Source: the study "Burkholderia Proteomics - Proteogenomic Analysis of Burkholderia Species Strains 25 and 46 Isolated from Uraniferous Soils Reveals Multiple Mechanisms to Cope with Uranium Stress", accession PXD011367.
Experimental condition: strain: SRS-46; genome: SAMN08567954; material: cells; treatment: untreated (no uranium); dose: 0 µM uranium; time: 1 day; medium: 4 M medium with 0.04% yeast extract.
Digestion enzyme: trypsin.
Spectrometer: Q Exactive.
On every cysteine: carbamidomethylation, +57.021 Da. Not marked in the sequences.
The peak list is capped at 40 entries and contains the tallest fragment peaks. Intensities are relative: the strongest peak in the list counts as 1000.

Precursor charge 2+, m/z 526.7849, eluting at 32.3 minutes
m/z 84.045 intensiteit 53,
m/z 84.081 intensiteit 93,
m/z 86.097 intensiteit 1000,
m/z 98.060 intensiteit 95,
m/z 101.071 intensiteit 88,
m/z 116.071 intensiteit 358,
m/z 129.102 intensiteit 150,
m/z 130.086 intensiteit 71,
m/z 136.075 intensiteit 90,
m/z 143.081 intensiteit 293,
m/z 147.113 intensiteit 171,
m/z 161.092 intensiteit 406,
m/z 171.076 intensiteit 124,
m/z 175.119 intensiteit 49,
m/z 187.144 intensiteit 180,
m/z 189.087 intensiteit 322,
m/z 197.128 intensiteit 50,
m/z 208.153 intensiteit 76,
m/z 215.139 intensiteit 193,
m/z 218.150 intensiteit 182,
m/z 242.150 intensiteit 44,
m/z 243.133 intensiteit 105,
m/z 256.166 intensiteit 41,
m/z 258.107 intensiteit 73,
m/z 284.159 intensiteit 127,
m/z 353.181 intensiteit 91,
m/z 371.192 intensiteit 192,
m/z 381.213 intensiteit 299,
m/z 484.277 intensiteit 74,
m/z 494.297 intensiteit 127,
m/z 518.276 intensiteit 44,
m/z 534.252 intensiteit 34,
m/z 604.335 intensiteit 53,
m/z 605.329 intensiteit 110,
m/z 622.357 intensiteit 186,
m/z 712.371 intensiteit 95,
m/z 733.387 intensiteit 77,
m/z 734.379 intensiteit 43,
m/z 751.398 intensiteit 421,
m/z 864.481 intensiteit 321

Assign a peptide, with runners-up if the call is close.
STLEQLYAK (0.99)

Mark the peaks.
immonium E-H2O 84.045, immonium K-NH3 84.081, immonium L/I 86.097, immonium Q 101.071, y1-H2O 129.102, y1-NH3 130.086, immonium Y 136.075, y1 147.113, a2 161.092, b2-H2O 171.076, TL-CO internal 187.144, b2 189.087, TL-H2O internal 197.128, TL internal 215.139, y2 218.150, QL internal 242.150, LE internal 243.133, EQ internal 258.107, b3-H2O 284.159, LEQ-H2O internal 353.181, LEQ internal 371.192, y3 381.213, LEQL internal 484.277, y4 494.297, precursor-NH3²⁺ 518.276, EQLY internal 534.252, y5-NH3 605.329, y5 622.357, y6-H2O 733.387, y6 751.398, y7 864.481